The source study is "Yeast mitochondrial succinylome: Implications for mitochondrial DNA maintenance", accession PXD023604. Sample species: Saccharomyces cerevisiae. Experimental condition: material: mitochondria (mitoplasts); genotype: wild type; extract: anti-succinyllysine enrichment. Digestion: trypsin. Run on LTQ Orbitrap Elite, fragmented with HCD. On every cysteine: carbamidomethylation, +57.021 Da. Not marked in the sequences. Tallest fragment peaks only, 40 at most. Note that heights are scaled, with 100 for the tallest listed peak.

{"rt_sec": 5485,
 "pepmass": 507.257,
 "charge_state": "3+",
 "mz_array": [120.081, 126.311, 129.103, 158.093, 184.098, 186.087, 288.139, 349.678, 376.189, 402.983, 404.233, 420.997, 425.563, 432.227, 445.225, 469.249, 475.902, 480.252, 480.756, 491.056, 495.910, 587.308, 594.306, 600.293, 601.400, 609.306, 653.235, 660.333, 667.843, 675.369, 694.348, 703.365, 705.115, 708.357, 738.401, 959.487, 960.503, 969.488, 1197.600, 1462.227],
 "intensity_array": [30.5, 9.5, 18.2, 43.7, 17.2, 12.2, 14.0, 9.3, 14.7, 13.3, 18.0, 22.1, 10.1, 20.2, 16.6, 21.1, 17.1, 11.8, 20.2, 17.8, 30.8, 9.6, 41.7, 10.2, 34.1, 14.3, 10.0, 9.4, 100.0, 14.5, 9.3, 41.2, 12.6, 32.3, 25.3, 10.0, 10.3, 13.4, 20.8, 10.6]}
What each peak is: 675.369 y6; 959.487 y8 +FH; 480.252 y8^2; 594.306 y9^2 +K[+100.0160]; 667.843 y10^2 +F; 703.365 y11^2 +A; 186.087 b2 +NA; 129.103 y1-H2O; 694.348 y11-H2O^2; 158.093 a2; 120.081 imm F
Rank 1: NAFK[+100.0160]FHTNLAEK
Reliability: 0.90
Formula: C69H102N18O21
Theoretical neutral mass: 1518.7467 Da
Bonds covered: 5 of 11
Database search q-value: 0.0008
Protein match: Acetyl-CoA hydrolase (ACH1, P32316)
Protein's organism: Saccharomyces cerevisiae